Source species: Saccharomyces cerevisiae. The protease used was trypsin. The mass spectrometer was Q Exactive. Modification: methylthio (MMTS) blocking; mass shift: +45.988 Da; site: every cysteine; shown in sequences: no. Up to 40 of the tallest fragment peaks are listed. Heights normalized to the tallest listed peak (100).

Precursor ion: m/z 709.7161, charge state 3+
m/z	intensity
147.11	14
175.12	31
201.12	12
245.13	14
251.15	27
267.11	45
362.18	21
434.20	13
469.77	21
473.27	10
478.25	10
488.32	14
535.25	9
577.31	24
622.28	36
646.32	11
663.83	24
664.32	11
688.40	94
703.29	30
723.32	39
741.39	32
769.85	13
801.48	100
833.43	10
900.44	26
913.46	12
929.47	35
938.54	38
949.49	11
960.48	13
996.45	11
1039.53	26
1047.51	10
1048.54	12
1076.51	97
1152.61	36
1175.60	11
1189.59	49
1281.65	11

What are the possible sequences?
RTGYVQQQDIHIAELTVR (secure, 99%)

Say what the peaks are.
y1 (175.12); internal TV (201.12); internal IH (251.15); y8^2 (469.77); b4 (478.25); y4 (488.32); b5 (577.31); b11^2 (663.83); y6 (688.40); y7 (801.48); b7 (833.43); y8 (938.54); b9 (1076.51); b10 (1189.59)

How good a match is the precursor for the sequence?
We calculate m/z 709.7150, so the error is +1.5 ppm.